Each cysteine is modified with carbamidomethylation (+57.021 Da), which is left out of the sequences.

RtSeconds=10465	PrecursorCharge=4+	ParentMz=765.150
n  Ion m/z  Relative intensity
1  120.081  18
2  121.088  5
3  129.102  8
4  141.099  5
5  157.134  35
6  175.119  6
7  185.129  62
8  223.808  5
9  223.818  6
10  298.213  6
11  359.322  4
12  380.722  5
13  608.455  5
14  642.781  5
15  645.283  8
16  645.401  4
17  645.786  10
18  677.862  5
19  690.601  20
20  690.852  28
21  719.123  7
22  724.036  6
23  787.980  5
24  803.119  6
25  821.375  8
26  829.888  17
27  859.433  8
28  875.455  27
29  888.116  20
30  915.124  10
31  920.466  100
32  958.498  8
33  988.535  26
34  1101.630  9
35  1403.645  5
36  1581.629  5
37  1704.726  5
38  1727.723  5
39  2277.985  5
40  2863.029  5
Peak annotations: 120.081 (immonium F), 157.134 (a2), 175.119 (y1), 185.129 (b2), 298.213 (b3), 380.722 (y6^2), 645.401 (y5), 690.852 (y23^4), 719.123 (y24^4), 859.433 (y21^3), 875.455 (y7), 958.498 (y24^3), 988.535 (y8), 1101.630 (y9)
Peptide candidates:
  ALIPSLEGRFEDEELQ[Deamidated]QILDDIQTKR, 0.35
  ALIPSLEGRFEDEELQQ[Deamidated]ILDDIQTKR, 0.30
  ALIPSLEGRFEDEELQQILDDIQTKR with an M+1 precursor, 0.20
Source protein: DNA-directed RNA polymerase II subunit RPB4 (POLR2D, O15514) | Position in protein: 113-138 | Precursor neutral mass: 3056.571 Da

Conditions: The sample analysed here came from Homo sapiens. Recorded for this sample: strain: K562; material: nuclear fraction; extract: total protein; method: nanoLC-MS/MS Q Exactive Plus, data-dependent; fraction: unfractionated. The peptides come from proteins digested with trypsin. Fragmentation was done with HCD.